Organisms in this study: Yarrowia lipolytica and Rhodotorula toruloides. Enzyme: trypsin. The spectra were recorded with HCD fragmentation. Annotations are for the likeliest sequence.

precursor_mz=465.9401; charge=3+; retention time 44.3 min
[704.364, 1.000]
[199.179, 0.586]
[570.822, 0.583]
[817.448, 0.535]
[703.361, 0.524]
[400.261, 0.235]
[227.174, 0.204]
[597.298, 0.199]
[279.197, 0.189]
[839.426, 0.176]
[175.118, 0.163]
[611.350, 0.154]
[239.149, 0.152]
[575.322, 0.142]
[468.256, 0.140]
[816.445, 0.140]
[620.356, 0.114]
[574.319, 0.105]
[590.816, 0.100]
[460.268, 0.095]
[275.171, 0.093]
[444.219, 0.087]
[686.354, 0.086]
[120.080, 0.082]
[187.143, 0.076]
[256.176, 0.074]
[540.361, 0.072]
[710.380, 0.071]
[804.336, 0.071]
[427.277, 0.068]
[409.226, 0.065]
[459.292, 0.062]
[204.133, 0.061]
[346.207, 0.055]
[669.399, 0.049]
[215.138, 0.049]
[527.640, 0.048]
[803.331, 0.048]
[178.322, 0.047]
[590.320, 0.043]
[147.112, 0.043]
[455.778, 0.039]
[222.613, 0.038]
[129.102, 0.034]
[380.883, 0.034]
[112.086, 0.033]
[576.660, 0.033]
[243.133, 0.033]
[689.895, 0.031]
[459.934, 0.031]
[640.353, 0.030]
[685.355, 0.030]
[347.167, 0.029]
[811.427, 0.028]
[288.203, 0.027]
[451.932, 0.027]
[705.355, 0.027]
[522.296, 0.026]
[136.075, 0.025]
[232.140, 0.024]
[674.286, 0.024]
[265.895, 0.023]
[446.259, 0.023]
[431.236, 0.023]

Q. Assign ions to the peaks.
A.
| m/z | ion |
|---|---|
| 175.118 | y1 +R |
| 279.197 | y4++ +LIR |
| 400.261 | y6++ +LE |
| 522.296 | y8++ +DE |
| 570.822 | y9++ +P |
| 380.883 | y9+++ |
| 256.176 | b2 +VR |
| 468.256 | b4 +PD |
| 597.298 | b5 +E |
| 710.380 | b6 +L |
| 839.426 | b7 +E |
| 611.350 | b10++ +LIR |
| 427.277 | y3-NH3 |
| 540.361 | y4-NH3 |
| 669.399 | y5-NH3 |
| 455.778 | y7-H2O++ |
| 640.353 | y10-NH3++ |
| 239.149 | b2-NH3 |
| 120.080 | b2-NH3++ |
| 811.427 | a7 |
| 459.934 | p-H2O+++ |
| 460.268 | p-NH3+++ |
| 112.086 | immonium R-NH3 |

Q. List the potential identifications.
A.
1. VRPDELELIRR (confidence 99%)